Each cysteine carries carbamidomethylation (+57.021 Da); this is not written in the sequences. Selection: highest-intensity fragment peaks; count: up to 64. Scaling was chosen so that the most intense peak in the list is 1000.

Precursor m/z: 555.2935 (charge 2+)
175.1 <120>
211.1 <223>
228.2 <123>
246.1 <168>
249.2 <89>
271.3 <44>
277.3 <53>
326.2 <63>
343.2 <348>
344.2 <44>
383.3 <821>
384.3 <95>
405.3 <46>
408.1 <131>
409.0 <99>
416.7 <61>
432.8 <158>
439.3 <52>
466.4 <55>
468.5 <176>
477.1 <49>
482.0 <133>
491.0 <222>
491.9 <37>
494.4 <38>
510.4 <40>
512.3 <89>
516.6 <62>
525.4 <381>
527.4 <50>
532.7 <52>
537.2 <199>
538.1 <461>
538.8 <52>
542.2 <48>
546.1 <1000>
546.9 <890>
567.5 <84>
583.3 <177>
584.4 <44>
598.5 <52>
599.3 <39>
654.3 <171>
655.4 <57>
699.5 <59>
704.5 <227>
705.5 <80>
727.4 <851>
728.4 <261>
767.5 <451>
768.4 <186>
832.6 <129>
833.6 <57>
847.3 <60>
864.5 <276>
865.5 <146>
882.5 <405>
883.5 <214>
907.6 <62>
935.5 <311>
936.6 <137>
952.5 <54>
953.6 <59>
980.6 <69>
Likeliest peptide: ARDLAAEHAR
Confidence in the match: 99%
Formula: C45H76N18O15
Calculated mass: 1108.5738 Da
Mass error: -1.2 ppm
Explained intensity: 63%
Bonds covered: 8 of 9
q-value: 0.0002
Order taken from the database: A1-R2
Peak annotations: 175.1 [y1], 211.1 [b2-17], 228.2 [b2], 246.1 [y2], 326.2 [b3-17], 343.2 [b3], 383.3 [y3], 432.8 [b8^2 or y8-18^2], 439.3 [b4-17], 468.5 [b9^2], 510.4 [b5-17], 512.3 [y4], 527.4 [b5], 546.1 [p-18^2], 583.3 [y5], 584.4 [y5 M+1], 598.5 [b6], 654.3 [y6], 655.4 [y6 M+1], 699.5 [a7], 727.4 [b7], 728.4 [b7 M+1], 767.5 [y7], 768.4 [y7 M+1], 864.5 [b8], 865.5 [b8 M+1], 882.5 [y8], 883.5 [y8 M+1], 907.6 [a9], 935.5 [b9], 936.6 [b9 M+1]

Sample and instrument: The origin of the sample is Rattus norvegicus. Conditions of this sample: strain: Brown Norway; material: retina. The proteins underwent trypsin digestion. Instrument | LTQ Orbitrap Velos. Expect fragment mass errors of up to 0.5 m/z.